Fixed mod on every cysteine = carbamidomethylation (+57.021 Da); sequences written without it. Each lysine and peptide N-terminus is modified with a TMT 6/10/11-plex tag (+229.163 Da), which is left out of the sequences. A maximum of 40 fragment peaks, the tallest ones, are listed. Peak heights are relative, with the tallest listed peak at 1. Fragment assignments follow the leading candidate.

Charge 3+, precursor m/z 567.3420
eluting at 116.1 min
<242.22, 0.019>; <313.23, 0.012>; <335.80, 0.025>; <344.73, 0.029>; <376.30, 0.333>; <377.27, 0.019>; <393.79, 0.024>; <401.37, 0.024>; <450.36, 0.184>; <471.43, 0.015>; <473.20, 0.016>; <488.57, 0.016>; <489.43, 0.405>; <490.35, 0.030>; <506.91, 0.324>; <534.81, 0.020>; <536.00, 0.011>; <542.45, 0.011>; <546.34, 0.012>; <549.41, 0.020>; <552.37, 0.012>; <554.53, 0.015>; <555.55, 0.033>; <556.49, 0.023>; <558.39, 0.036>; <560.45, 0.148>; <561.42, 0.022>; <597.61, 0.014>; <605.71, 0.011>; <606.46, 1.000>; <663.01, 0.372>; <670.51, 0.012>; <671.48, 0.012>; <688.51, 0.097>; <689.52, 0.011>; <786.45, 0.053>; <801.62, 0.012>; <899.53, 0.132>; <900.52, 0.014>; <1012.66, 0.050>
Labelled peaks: {"y4(2+)": 344.73, "y1": 376.30, "y1 iso1": 377.27, "b5(2+)": 393.79, "y5(2+)": 401.37, "b6(2+)": 450.36, "y2": 489.43, "y2 iso1": 490.35, "b7(2+)": 506.91, "y3": 560.45, "y3 iso1": 561.42, "b9(2+)": 606.46, "b10(2+)": 663.01, "y4": 688.51, "y4 iso1": 689.52, "b5": 786.45, "y5": 801.62, "b6": 899.53, "b6 iso1": 900.52, "b7": 1012.66}
Possible identities:
1. NQNEALLQAIK (0.99)
Theoretical neutral mass: 1699.0034 Da
Share of listed intensity explained: 90%
Backbone bonds with an ion: 6 of 10
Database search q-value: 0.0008
Protein: Tetratricopeptide repeat protein 4 (TTC4, O95801)
Protein positions: 217-227
Species: Homo sapiens
Order taken from the database: N1-A5

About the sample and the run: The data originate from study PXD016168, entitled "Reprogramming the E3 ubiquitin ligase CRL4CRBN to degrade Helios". In terms of species, the sample is from Homo sapiens. Conditions of this sample: run type: fraction series; strain: Jurkat; material: cells; health: T-cell acute lymphoblastic leukemia cell line; time: 4 hours; tmt channels: vehicle (DMSO) x3, ALV1 1 µM, ALV2 1 µM; fraction: 15. Peptides were produced with trypsin as the protease. Precursors were fragmented using CID; instrument: Orbitrap Fusion Lumos. Fragment masses are of low resolution, good to about 0.5 m/z.